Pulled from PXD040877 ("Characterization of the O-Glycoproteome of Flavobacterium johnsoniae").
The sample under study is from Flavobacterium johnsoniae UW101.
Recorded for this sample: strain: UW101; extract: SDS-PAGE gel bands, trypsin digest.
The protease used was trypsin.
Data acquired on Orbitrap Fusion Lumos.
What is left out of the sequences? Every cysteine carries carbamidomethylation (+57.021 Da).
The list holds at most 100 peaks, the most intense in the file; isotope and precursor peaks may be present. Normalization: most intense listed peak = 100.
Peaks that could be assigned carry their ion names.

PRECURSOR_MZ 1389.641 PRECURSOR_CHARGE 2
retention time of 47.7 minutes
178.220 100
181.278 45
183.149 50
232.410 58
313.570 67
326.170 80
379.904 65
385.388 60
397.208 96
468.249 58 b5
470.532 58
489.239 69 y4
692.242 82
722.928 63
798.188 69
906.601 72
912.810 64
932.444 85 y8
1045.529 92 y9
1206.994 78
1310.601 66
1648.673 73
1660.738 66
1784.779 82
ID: GAEPIDAIDIDNWCYLNSIENAER
Conf.: tentative